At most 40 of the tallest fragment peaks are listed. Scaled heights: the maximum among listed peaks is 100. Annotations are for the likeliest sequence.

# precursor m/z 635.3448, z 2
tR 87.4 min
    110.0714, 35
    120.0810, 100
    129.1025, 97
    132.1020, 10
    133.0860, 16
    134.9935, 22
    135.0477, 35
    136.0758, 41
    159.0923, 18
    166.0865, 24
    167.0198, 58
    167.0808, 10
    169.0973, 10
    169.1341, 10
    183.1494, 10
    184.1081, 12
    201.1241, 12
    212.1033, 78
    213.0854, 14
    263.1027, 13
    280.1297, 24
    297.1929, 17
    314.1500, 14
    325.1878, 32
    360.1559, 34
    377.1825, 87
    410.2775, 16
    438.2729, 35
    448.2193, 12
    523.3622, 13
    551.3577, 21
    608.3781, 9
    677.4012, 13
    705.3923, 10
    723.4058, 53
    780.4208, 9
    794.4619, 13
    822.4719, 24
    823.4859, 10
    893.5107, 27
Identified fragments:
166.09	y1
280.13	y2
377.18	y3
448.22	y4
212.10	b3
325.19	b4
438.27	b5
551.36	b6
608.38	b7
723.41	b8
822.47	b9
893.51	b10
263.10	y2-NH3
360.16	y3-NH3
705.39	b8-H2O
184.11	a3
297.19	a4
410.28	a5
523.36	a6
169.10	internal-AP
120.08	Imm-F
Ranked matches:
1. PGGLLLGDVAPNF, 99%
Elemental formula: C59H92N14O17
Monoisotopic mass: 1268.6765 Da
Bonds covered: 10 of 12
Source protein: Peroxiredoxin-6 (PRDX6, P30041)

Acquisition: Species listed for the study: Escherichia coli and Homo sapiens. Recorded for this sample: strain: A549; material: cells. Sample preparation did not include digestion with a protease. The peptide ions were fragmented by HCD; the mass spectrometer was Orbitrap Exploris 480.